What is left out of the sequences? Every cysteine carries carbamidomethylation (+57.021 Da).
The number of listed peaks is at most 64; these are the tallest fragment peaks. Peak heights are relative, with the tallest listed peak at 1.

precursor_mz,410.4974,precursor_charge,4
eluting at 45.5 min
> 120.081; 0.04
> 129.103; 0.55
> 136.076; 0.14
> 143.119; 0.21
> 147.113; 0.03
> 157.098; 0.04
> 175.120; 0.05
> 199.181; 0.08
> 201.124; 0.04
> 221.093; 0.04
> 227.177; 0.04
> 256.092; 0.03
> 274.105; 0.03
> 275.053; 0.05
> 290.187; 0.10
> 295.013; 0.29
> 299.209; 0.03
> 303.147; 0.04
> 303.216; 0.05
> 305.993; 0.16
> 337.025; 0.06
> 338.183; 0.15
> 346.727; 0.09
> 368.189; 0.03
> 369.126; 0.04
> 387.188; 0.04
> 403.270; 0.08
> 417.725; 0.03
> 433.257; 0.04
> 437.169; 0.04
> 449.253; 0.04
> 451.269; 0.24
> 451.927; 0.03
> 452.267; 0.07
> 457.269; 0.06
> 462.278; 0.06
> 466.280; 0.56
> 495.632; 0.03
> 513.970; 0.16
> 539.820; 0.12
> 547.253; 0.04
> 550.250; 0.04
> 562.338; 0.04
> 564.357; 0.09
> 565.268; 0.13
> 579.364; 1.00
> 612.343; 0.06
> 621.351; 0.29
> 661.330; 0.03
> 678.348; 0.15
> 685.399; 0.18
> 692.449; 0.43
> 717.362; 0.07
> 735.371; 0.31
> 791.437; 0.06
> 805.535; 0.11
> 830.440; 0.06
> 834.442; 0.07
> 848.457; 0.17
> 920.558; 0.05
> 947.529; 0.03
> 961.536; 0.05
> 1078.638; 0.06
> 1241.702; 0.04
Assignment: VGLKYGTDLLLYRK, probability 0.99
PTMs: none
Formula: C77H127N19O20
Monoisotopic mass: 1637.9505 Da
Mass error: +6.1 ppm
Matched intensity: 64%
Protein's organism: Homo sapiens
Explained peaks:
> 120.081; 0.04 ?
> 129.103; 0.55 a2
> 136.076; 0.14 imm. Y
> 143.119; 0.21 ?
> 147.113; 0.03 y1
> 157.098; 0.04 b2
> 175.120; 0.05 ?
> 199.181; 0.08 internal LL-28
> 201.124; 0.04 ?
> 221.093; 0.04 internal YG
> 227.177; 0.04 internal LL
> 256.092; 0.03 internal GTD-18
> 274.105; 0.03 internal GTD
> 275.053; 0.05 ?
> 290.187; 0.10 y4^2
> 295.013; 0.29 ?
> 299.209; 0.03 internal GLK
> 303.147; 0.04 ?
> 303.216; 0.05 y2
> 305.993; 0.16 ?
> 337.025; 0.06 ?
> 338.183; 0.15 ?
> 346.727; 0.09 y5^2
> 368.189; 0.03 ?
> 369.126; 0.04 ?
> 387.188; 0.04 internal GTDL
> 403.270; 0.08 y6^2
> 417.725; 0.03 b8^2
> 433.257; 0.04 internal LYR
> 437.169; 0.04 internal YGTD
> 449.253; 0.04 y3-17
> 451.269; 0.24 ?
> 451.927; 0.03 ?
> 452.267; 0.07 y7-17^2
> 457.269; 0.06 y11^3
> 462.278; 0.06 ?
> 466.280; 0.56 y3
> 495.632; 0.03 ?
> 513.970; 0.16 y13^3
> 539.820; 0.12 y9^2
> 547.253; 0.04 ?
> 550.250; 0.04 ?
> 562.338; 0.04 y4-17
> 564.357; 0.09 ?
> 565.268; 0.13 ?
> 579.364; 1.00 y4
> 612.343; 0.06 y10-18^2
> 621.351; 0.29 y10^2
> 661.330; 0.03 ?
> 678.348; 0.15 ?
> 685.399; 0.18 y11^2
> 692.449; 0.43 y5
> 717.362; 0.07 ?
> 735.371; 0.31 ?
> 791.437; 0.06 ?
> 805.535; 0.11 y6
> 830.440; 0.06 ?
> 834.442; 0.07 b8
> 848.457; 0.17 ?
> 920.558; 0.05 y7
> 947.529; 0.03 b9
> 961.536; 0.05 ?
> 1078.638; 0.06 y9
> 1241.702; 0.04 y10

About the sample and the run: The sample was prepared from Homo sapiens. Digestion: trypsin. Fragmented by HCD.